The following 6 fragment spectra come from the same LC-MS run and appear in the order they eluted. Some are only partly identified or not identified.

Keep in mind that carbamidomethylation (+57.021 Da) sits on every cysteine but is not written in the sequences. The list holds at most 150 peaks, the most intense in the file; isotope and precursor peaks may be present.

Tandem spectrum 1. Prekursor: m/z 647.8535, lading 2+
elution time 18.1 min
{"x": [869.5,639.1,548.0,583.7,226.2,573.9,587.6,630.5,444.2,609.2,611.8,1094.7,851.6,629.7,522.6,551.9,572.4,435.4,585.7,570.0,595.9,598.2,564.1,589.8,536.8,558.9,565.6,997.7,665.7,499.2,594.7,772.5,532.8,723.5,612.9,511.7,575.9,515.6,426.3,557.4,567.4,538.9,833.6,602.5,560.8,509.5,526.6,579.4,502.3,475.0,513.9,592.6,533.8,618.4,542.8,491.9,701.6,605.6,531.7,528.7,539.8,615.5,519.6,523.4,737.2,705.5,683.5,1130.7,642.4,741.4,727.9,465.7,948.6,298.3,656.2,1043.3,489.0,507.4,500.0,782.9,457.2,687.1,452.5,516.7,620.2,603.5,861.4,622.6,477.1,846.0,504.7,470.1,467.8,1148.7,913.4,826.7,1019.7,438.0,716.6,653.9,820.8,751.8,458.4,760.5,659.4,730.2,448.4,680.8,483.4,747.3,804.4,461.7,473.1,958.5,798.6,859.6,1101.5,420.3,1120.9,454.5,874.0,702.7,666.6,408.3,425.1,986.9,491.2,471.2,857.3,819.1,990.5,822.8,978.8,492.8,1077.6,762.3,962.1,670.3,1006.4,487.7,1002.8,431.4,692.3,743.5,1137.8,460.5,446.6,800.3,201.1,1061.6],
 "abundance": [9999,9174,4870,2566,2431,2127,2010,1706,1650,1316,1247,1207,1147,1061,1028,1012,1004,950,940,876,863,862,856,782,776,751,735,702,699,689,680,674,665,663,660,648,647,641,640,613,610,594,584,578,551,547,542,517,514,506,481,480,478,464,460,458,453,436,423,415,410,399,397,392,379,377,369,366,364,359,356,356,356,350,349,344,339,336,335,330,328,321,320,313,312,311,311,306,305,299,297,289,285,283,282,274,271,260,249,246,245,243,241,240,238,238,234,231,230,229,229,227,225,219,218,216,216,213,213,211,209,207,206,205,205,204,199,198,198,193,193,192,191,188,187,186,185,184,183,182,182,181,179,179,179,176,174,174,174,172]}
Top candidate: not identified

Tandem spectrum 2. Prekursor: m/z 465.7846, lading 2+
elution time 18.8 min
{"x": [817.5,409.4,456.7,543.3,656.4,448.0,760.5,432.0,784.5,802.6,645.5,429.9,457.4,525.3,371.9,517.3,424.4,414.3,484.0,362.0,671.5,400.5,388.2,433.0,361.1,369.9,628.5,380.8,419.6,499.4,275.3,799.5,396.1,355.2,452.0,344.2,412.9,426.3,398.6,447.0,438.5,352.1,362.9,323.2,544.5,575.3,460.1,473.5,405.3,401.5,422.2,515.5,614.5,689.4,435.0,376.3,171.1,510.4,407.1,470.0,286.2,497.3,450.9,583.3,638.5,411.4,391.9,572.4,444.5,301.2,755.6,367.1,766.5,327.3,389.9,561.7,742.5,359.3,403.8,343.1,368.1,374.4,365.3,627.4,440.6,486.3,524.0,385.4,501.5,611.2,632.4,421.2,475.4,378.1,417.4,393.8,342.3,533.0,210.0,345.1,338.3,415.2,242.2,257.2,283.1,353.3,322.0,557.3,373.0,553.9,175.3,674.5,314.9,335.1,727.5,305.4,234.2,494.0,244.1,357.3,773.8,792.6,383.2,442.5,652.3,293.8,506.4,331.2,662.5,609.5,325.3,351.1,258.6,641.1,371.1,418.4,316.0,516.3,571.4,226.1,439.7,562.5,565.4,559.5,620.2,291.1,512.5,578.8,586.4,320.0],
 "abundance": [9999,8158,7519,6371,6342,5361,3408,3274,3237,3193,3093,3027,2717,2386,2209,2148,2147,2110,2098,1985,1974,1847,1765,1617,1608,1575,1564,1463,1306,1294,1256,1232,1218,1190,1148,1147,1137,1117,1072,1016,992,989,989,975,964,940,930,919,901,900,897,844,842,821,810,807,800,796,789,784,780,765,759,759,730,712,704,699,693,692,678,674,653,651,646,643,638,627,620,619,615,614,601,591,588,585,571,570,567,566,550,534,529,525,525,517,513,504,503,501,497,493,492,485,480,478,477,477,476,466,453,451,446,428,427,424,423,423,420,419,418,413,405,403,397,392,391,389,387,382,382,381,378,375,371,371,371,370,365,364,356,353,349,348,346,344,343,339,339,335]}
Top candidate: STPKEIKK
Match confidence: 0.95
Mods: none; Order not shown by the fragments: S1-T2
Ion assignments: 171.1 -> b2-H2O; 275.3 -> y2; 286.2 -> b3; 323.2 -> y5^2; 371.9 -> y6^2; 388.2 -> y3; 414.3 -> b4; 415.2 -> b4 M+1; 456.7 -> precursor-H2O^2; 499.4 -> y4-H2O; 517.3 -> y4; 525.3 -> b5-H2O; 543.3 -> b5; 544.5 -> b5 M+1; 645.5 -> y5; 656.4 -> b6; 742.5 -> y6; 766.5 -> b7-H2O; 784.5 -> b7

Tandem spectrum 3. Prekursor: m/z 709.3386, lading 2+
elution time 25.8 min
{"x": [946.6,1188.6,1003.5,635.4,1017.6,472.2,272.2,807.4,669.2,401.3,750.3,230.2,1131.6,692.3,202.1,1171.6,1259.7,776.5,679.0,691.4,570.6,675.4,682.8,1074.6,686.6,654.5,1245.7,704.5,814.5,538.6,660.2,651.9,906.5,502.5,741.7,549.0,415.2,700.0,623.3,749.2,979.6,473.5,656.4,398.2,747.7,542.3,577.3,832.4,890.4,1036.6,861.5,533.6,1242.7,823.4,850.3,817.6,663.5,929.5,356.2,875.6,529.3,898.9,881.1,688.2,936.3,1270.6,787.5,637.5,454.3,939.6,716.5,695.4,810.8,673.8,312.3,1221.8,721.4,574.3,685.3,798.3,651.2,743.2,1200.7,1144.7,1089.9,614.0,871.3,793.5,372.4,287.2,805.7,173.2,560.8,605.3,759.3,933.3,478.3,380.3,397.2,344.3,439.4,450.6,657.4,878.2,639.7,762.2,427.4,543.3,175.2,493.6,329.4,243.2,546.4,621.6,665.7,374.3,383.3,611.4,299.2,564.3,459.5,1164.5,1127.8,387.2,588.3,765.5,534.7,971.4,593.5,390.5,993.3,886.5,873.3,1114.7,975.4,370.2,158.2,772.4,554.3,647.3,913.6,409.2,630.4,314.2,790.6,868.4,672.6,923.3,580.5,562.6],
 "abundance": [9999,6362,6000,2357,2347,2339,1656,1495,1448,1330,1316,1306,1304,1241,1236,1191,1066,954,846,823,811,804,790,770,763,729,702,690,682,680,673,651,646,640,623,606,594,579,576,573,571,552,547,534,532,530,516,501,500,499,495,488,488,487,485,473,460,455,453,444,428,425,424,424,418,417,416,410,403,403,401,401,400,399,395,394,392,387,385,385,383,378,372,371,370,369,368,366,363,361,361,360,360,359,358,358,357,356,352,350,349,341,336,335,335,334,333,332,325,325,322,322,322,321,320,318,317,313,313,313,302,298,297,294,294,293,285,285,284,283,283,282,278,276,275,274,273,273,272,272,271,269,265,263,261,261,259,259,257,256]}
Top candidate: no peptide assigned

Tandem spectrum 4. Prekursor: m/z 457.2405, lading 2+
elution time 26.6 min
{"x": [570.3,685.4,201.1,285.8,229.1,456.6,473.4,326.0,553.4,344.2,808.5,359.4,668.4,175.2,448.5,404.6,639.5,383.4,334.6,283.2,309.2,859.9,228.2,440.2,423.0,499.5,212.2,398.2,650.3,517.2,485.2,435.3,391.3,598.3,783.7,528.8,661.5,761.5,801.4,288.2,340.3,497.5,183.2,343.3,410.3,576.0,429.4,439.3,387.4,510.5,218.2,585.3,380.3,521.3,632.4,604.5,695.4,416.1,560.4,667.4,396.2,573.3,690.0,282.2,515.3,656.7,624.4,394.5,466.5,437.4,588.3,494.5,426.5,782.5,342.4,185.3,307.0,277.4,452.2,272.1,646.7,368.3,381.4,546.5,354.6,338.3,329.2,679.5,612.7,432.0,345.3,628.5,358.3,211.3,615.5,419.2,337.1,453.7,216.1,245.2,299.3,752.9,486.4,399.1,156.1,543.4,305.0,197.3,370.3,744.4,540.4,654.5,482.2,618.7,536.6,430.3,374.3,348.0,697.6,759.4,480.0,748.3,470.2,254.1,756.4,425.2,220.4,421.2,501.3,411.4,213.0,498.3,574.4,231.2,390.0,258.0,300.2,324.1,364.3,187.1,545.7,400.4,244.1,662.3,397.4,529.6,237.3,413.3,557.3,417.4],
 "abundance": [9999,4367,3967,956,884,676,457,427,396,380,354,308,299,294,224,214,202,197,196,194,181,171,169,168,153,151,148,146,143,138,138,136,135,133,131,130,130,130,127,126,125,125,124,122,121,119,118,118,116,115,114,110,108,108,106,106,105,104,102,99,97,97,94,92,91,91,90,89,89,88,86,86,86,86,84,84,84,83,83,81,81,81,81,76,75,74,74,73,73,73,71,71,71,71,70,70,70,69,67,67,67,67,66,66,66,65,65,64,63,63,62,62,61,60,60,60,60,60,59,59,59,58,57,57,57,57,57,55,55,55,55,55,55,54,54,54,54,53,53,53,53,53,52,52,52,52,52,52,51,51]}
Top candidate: DIDPNAIR
Match confidence: 0.95
Mods: none; Order not shown by the fragments: D1-I2, A6-I7
Ion assignments: 175.2 -> y1; 201.1 -> a2; 229.1 -> b2; 285.8 -> y5^2; 344.2 -> b3; 359.4 -> y3; 448.5 -> precursor-H2O^2; 473.4 -> y4; 553.4 -> y5-NH3; 570.3 -> y5; 668.4 -> y6-NH3; 685.4 -> y6

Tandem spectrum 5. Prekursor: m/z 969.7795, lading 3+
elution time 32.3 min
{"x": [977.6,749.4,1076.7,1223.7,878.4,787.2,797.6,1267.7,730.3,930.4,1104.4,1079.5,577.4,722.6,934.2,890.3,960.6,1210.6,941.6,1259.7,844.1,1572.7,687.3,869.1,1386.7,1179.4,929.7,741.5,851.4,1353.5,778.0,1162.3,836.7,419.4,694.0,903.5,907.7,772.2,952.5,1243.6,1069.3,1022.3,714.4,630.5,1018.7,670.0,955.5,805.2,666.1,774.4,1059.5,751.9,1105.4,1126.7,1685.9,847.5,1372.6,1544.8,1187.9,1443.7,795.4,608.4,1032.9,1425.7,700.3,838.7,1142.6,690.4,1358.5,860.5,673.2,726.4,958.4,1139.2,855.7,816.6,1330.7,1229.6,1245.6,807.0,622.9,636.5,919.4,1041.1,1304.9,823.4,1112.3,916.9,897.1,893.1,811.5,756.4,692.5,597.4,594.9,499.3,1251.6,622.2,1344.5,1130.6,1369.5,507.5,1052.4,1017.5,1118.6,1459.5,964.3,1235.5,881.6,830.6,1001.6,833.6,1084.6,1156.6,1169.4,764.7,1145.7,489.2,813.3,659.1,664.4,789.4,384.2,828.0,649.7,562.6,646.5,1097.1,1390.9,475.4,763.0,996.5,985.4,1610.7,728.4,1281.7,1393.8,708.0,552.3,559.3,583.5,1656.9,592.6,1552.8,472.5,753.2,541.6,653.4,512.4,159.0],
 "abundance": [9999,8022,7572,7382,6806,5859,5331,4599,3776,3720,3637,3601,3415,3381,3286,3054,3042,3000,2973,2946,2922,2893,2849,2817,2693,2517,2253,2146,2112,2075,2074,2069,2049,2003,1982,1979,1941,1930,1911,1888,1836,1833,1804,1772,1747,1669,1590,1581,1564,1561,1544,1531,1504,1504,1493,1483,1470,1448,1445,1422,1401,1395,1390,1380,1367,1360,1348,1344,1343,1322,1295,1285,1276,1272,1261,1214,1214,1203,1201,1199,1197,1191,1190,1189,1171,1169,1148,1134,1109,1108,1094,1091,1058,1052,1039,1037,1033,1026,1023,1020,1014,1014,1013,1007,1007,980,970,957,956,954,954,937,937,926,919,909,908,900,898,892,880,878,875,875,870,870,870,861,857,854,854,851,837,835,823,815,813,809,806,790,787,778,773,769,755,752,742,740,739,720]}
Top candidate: no peptide assigned

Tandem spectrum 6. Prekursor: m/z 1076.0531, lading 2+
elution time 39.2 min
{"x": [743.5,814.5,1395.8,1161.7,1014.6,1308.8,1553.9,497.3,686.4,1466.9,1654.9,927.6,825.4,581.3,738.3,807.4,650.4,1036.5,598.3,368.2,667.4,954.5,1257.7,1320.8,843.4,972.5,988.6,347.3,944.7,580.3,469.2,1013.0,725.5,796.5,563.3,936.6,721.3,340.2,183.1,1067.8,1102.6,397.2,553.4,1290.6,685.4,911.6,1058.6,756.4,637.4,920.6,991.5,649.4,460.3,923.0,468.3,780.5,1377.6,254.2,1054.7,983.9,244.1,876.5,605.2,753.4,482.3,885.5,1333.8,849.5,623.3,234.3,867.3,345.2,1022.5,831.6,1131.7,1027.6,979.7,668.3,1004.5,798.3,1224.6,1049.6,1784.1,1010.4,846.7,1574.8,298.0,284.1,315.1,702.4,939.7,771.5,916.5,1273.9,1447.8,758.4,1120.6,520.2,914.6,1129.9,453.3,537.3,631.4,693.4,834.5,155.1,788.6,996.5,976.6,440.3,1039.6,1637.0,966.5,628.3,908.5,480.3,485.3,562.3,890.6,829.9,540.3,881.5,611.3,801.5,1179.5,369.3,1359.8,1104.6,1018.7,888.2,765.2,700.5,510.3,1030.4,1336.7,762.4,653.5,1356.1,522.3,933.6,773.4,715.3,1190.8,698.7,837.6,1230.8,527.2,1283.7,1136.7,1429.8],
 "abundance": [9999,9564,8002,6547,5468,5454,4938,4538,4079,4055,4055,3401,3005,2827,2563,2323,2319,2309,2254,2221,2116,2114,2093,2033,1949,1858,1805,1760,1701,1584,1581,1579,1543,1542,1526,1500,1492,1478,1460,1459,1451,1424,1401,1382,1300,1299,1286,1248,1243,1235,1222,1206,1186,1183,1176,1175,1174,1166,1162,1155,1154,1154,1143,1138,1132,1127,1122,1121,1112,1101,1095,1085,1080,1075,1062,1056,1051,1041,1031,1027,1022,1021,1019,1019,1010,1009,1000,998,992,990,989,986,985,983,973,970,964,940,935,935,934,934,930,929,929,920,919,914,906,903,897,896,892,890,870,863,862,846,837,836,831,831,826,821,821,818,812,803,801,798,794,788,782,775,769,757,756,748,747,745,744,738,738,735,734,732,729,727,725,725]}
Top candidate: unknown

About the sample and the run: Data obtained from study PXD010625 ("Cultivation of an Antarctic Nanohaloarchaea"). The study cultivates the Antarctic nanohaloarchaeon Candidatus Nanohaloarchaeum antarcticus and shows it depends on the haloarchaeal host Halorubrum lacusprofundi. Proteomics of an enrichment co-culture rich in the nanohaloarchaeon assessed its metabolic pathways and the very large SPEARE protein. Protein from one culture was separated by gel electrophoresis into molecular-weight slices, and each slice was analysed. enzyme=trypsin. The instrument was Orbitrap Fusion Lumos. MS2 resolution: low (0.5 m/z tolerance).